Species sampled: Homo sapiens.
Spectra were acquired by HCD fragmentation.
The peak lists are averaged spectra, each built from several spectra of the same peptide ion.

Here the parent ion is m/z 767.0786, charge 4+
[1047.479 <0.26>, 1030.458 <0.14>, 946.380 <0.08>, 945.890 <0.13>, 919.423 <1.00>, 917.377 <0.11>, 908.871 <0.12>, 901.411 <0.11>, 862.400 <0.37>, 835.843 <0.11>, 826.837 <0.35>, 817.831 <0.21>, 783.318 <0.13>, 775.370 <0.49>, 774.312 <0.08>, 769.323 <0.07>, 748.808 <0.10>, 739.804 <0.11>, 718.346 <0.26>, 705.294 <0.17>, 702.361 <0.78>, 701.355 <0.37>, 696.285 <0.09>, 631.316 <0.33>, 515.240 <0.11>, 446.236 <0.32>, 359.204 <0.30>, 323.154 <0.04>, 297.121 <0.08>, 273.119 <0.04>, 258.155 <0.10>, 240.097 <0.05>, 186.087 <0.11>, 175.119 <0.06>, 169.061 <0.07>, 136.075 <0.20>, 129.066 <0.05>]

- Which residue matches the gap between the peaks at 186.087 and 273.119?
  A difference of 87.032 is observed; it matches serine (S), residue mass 87.032.

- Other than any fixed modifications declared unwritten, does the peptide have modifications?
  None.

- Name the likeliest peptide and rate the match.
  {"GQSSSHGQHGSGSSQSSSYGQQGSGSGQSPSR": 0.99}

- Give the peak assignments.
  175.119: y1
359.204: y3
446.236: y4
631.316: y6
718.346: y7
775.370: y8
862.400: y9
919.423: y10
1047.479: y11
186.087: b2
273.119: b3
769.323: b8
705.294: b15++
748.808: b16++
835.843: b18++
917.377: b19++
945.890: b20++
783.318: b25+++
901.411: y10-H2O
1030.458: y11-NH3
515.240: y11-H2O++
169.061: b2-NH3
946.380: b10-NH3
696.285: b15-H2O++
739.804: b16-H2O++
826.837: b18-H2O++
136.075: immonium Y

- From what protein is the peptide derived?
  Hornerin (HRNR, Q86YZ3), residues 1801 to 1832.

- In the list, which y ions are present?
  y1, y3, y4, y6, y7, y8, y9, y10 and y11.

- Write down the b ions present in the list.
  b2, b3, b8, b15, b16, b18, b19, b20 and b25.